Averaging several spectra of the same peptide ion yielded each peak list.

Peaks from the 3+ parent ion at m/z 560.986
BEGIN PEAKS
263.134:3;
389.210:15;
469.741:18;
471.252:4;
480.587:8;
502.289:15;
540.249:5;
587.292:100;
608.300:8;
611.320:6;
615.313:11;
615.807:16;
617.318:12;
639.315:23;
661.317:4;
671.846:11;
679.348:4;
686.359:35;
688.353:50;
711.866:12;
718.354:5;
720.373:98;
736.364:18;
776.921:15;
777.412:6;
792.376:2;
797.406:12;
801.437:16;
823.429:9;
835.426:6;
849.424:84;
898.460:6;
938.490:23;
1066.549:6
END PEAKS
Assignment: KIPLYQHIAN(+0.98)LAGNK
How sure: very strong, 99%
Other possibilities: none found
PTMs: deamidation on N10 | Intensity explained: 53% | Cleavages seen: 11 of 14 | Source protein: Enolase 1 (ENO1, P26301) | Protein positions: 133-147 | Organism: Zea mays | Stretches of unproven order: A12-K15
Identified fragments:
- 389.210: y4
- 469.741: y9²⁺
- 480.587: y13³⁺
- 502.289: y5
- 615.313: y11²⁺
- 615.807: y11²⁺ 13C
- 617.318: y6
- 639.315: internal PLYQH
- 671.846: y12²⁺
- 688.353: y7
- 711.866: y13-NH3²⁺
- 720.373: y13²⁺
- 776.921: y14²⁺
- 777.412: y14²⁺ 13C
- 801.437: y8
- 938.490: y9
- 1066.549: y10

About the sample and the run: The origin of the sample is Zea mays. Fragmentation: CID.